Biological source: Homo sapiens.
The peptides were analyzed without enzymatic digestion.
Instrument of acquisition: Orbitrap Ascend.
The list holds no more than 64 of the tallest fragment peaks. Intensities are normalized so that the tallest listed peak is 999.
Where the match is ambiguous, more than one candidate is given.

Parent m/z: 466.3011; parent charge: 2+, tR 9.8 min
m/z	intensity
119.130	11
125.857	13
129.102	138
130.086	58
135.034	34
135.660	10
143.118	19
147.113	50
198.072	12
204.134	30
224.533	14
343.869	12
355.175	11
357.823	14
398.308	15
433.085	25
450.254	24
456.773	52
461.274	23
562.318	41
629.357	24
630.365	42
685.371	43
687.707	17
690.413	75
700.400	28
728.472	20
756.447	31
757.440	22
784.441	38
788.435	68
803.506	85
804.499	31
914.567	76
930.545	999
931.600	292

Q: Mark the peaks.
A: 931.600 -> prec; 129.102 -> y1-H2O; 803.506 -> y8; 690.413 -> y7; 130.086 -> y1-NH3; 147.113 -> y1; 562.318 -> y6; 204.134 -> y2; 461.274 -> y5; 728.472 -> b7

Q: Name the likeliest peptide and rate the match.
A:
1. KLKTGTVGK, probability 0.99

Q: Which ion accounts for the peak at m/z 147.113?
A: m/z 147.113 is due to y1, that is, the last residue (K), charge 1+.

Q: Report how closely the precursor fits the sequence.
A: Taking 466.3004 as the calculated m/z, the error equals +1.5 ppm.

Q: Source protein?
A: Kanadaptin (SLC4A1AP, Q9BWU0), residues 564 to 572.